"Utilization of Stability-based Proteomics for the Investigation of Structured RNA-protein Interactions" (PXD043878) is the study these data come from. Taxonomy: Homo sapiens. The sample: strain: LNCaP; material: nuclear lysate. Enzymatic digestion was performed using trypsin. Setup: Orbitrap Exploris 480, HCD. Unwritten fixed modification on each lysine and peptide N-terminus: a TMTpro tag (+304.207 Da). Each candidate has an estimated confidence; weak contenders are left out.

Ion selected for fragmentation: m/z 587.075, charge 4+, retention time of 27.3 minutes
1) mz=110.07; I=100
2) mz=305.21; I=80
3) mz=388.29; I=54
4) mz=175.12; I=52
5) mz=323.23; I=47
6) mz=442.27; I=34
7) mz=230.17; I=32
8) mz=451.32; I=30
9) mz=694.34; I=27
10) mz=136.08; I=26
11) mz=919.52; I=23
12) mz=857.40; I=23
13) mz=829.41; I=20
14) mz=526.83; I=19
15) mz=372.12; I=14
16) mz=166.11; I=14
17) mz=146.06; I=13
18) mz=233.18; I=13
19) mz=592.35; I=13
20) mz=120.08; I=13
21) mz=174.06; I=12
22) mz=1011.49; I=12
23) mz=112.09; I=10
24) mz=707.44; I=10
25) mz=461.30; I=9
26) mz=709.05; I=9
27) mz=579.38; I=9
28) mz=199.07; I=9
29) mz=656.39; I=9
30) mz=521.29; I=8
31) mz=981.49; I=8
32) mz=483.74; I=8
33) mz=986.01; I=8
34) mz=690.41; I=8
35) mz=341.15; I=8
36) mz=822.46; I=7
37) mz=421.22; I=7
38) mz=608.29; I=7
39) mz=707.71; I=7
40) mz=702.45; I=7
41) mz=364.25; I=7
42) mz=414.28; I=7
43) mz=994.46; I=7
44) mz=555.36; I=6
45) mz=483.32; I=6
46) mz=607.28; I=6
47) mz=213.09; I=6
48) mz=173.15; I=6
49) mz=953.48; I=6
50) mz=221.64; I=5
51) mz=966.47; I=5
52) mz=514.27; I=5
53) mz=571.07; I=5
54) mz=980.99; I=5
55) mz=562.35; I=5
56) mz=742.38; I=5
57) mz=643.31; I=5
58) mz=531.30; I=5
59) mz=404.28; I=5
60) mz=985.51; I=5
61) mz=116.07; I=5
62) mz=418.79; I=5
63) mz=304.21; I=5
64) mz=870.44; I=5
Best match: VKESMQM(ox)QVEAERR
ID confidence: likely
Other possibilities: VKESM(ox)QMQVEAERR (unlikely)
The peaks do not settle the modification site.
Neutral mass: 2344.271 Da
What each peak is, assuming the first: 112.09 [imm. R-NH3] | 166.11 [y2^2] | 175.12 [y1] | 305.21 [whole tag] | 404.28 [b1] | 418.79 [b2^2] | 483.32 [b3^2] | 514.27 [y4-NH3] | 526.83 [b4^2] | 531.30 [y4] | 571.07 [precursor-CH4SO^4] | 592.35 [b5^2] | 643.31 [y5-NH3] | 656.39 [b6^2] | 742.38 [y6-NH3] | 870.44 [y7-NH3]